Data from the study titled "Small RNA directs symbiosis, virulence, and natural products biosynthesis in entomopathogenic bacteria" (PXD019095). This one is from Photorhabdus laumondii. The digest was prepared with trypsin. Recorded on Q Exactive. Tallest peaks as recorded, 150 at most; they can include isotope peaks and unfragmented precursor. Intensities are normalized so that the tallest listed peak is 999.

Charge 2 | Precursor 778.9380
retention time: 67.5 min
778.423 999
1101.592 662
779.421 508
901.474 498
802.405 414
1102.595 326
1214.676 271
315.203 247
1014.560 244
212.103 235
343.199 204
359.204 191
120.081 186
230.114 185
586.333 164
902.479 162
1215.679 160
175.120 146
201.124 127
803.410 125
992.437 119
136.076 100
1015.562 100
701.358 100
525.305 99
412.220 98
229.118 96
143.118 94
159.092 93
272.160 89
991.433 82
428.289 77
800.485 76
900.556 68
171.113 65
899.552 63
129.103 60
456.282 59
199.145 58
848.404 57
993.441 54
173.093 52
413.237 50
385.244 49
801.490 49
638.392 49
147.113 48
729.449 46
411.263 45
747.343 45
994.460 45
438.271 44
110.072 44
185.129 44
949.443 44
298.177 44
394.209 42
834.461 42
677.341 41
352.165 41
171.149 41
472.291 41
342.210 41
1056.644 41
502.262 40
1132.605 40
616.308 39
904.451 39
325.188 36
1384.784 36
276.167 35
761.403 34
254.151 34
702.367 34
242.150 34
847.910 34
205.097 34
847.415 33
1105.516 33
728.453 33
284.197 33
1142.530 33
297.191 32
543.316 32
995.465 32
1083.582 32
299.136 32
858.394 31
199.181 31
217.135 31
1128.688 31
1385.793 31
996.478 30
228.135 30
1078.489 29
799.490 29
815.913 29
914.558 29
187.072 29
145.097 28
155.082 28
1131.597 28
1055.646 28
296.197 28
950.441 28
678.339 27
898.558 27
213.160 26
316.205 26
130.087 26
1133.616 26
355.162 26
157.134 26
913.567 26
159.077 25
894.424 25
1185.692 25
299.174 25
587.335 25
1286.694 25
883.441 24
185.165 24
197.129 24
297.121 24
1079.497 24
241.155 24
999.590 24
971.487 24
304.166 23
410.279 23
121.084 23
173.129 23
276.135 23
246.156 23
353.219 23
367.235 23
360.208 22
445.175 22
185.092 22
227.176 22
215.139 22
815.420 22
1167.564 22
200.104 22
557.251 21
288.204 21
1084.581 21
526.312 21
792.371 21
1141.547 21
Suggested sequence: ATGLLSLVTDNLPSR [99%]
PTMs: none | Molecular formula: C67H117N19O23 | Bonds covered: 12 of 14 | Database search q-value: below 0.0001 | Protein match: Cell division protein FtsP (ftsP, Q7N0E3) | Organism: Photorhabdus laumondii | Residues the ladder does not order: A1-T2, P13-S14
Assigned peaks:
- 143.118: internal GL-28
- 145.097: a2
- 155.082: b2-18
- 159.077: internal TG
- 171.113: internal GL
- 173.093: b2
- 173.129: internal LS-28
- 175.120: y1
- 185.092: internal PS
- 185.165: internal LV-28
- 199.181: internal LL-28
- 201.124: internal LS
- 212.103: b3-18
- 213.160: internal LV
- 227.176: internal LL
- 228.135: internal NL
- 230.114: b3
- 254.151: internal TGL-18
- 272.160: internal TGL
- 284.197: internal GLL
- 298.177: internal LPS
- 315.203: a4
- 316.205: a4 M+1
- 325.188: b4-18
- 343.199: b4
- 359.204: y3
- 360.208: y3 M+1
- 385.244: internal TGLL
- 412.220: internal NLPS
- 428.289: a5
- 438.271: b5-18
- 456.282: b5
- 472.291: y4
- 525.305: b6-18
- 526.312: b6-18 M+1
- 543.316: b6
- 586.333: y5
- 587.335: y5 M+1
- 638.392: b7-18
- 701.358: y6
- 702.367: y6 M+1
- 802.405: y7
- 803.410: y7 M+1
- 901.474: y8
- 902.479: y8 M+1
- 1014.560: y9
- 1015.562: y9 M+1
- 1083.582: y10-18
- 1084.581: y10-18 M+1
- 1101.592: y10
- 1102.595: y10 M+1
- 1214.676: y11
- 1215.679: y11 M+1
- 1384.784: y13
- 1385.793: y13 M+1